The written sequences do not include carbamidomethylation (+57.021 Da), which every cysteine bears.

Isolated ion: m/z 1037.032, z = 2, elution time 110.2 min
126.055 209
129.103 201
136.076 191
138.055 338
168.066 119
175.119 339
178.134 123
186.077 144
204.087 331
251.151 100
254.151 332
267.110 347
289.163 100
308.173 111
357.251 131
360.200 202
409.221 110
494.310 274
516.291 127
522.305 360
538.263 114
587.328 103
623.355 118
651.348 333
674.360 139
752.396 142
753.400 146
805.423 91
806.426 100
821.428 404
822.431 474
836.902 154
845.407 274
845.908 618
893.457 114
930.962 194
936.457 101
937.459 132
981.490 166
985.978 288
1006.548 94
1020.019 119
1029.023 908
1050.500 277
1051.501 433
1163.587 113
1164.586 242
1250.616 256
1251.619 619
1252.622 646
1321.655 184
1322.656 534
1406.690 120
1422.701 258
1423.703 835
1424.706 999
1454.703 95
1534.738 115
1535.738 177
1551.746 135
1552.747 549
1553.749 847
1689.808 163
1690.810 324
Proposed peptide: LTGLHETASINDFSAGVANR
Chance of being right: 0.99
Modifications: none
Chemical formula: C88H141N27O31
Calculated mass: 2072.0287 Da
Explained intensity: 30%
Bonds covered: 14 of 19
Observed mass: 2072.049 Da
Stretches of unproven order: L1-H5, G16-V17
Identified fragments:
126.055 209 unassigned
129.103 201 unassigned
136.076 191 unassigned
138.055 338 unassigned
168.066 119 unassigned
175.119 339 y1
178.134 123 unassigned
186.077 144 unassigned
204.087 331 unassigned
251.151 100 unassigned
254.151 332 b3-18
267.110 347 unassigned
289.163 100 y2
308.173 111 int. GLH
357.251 131 unassigned
360.200 202 y3
409.221 110 int. TGLH
494.310 274 a5
516.291 127 y5
522.305 360 b5
538.263 114 unassigned
587.328 103 y6
623.355 118 a6
651.348 333 b6
674.360 139 y7
752.396 142 b7
753.400 146 unassigned
805.423 91 b8-18
806.426 100 unassigned
821.428 404 y8
822.431 474 unassigned
836.902 154 unassigned
845.407 274 unassigned
845.908 618 unassigned
893.457 114 unassigned
930.962 194 unassigned
936.457 101 y9
937.459 132 unassigned
981.490 166 unassigned
985.978 288 unassigned
1006.548 94 unassigned
1020.019 119 unassigned
1029.023 908 unassigned
1050.500 277 y10
1051.501 433 unassigned
1163.587 113 y11
1164.586 242 unassigned
1250.616 256 y12
1251.619 619 unassigned
1252.622 646 b12
1321.655 184 y13
1322.656 534 unassigned
1406.690 120 unassigned
1422.701 258 y14
1423.703 835 unassigned
1424.706 999 unassigned
1454.703 95 unassigned
1534.738 115 unassigned
1535.738 177 unassigned
1551.746 135 y15
1552.747 549 unassigned
1553.749 847 unassigned
1689.808 163 unassigned
1690.810 324 unassigned

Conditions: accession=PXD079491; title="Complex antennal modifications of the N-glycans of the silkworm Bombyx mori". The sample derives from Bombyx mori. The sample: extract: HILIC glycopeptide enrichment, trypsin in-solution digest. Protein digestion was performed with trypsin. The measurements used Q Exactive HF as the mass spectrometer and HCD for fragmentation.